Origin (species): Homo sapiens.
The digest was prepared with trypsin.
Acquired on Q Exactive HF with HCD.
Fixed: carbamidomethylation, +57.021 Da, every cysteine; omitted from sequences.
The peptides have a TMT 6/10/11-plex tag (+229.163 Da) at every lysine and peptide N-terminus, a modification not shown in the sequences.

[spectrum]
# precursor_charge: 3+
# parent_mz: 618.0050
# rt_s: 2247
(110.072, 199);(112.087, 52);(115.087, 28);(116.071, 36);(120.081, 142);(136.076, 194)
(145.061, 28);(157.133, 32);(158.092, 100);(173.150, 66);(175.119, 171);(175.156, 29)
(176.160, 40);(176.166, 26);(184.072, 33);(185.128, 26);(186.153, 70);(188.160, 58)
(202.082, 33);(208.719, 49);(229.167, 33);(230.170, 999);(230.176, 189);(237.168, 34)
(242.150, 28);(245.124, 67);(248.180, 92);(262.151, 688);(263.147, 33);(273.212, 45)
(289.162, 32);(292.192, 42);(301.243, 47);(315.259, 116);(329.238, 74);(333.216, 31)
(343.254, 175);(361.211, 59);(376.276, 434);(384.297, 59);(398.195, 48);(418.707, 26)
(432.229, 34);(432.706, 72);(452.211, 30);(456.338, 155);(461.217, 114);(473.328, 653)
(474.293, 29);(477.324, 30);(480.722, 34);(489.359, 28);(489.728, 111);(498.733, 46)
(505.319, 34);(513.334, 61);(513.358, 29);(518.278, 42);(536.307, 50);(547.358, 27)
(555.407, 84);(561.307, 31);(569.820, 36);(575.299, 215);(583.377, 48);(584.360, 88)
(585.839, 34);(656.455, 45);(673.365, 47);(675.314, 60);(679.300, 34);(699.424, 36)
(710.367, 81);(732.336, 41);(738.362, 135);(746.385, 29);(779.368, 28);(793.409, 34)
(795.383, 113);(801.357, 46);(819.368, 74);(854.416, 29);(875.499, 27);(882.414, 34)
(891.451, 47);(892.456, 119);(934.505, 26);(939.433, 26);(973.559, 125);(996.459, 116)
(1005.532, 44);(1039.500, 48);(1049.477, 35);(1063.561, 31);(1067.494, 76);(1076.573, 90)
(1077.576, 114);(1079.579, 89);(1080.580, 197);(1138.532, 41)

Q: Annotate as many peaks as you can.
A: immonium Y = 136.076, int(SGG-H2O) = 184.072, int(SGG) = 202.082, tag ion = 230.170, y(2)^2+ = 237.168, y(1) = 376.276, y(2) = 473.328, b(4) = 518.278, b(5) = 575.299, y(3)-H2O = 583.377, y(3)-NH3 = 584.360, a(6) = 710.367, b(6) = 738.362, b(7) = 795.383, a(8) = 854.416, b(8) = 882.414, b(9) = 939.433, b(10) = 996.459, a(11) = 1039.500, b(11)-H2O = 1049.477, b(11) = 1067.494, b(12) = 1138.532

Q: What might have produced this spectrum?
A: GSSGGYGSGGAALQPK
Reliability: near certain
Other possibilities: none close